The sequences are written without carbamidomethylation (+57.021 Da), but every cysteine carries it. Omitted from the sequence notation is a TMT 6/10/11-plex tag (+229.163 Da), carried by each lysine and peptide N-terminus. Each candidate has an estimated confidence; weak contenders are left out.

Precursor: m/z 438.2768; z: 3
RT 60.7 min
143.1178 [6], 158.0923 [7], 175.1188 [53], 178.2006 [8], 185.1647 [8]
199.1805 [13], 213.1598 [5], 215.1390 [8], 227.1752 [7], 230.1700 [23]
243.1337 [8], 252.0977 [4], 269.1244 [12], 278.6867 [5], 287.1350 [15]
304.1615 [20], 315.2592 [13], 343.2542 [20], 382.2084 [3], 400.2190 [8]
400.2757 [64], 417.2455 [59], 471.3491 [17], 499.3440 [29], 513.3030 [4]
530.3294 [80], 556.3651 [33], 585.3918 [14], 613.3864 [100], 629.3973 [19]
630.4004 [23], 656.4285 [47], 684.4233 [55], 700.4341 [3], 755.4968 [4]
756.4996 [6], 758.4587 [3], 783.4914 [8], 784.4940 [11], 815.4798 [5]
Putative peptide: LGVGGAVLLER (firm)
Formula: C56[13C]4H106N15[15N]O16
Error: +0.6 ppm
Share of listed intensity explained: 90%
Bond coverage: 10 of 10
Protein's organism: Mus musculus
Measured neutral mass: 1311.809 Da
Order not fixed by the main ion series: none
Fragment matches: 175.1188: y1, 304.1615: y2, 417.2455: y3, 530.3294: y4, 629.3973: y5, 700.4341: y6, 343.2542: b1, 400.2757: b2, 499.3440: b3, 556.3651: b4, 613.3864: b5, 684.4233: b6, 783.4914: b7, 158.0923: y1-NH3, 287.1350: y2-NH3, 400.2190: y3-NH3, 513.3030: y4-NH3, 315.2592: a1, 471.3491: a3, 585.3918: a5, 656.4285: a6, 755.4968: a7, 185.1647: VL-CO internal, 199.1805: LL-CO internal, 213.1598: VL internal, 215.1390: LE-CO internal, 227.1752: LL internal, 243.1337: LE internal, 230.1700: whole tag

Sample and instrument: The analysed material came from Mus musculus. Recorded for this sample: run type: fraction series; material: liver; genotype: Hlcs floxed; time: 24 h fasted; tmt mix: eGFP-injected control and iCre-injected Hlcs liver knockout; fraction: 7. Proteolytic enzyme: trypsin. These are HCD spectra acquired on Orbitrap Fusion Lumos.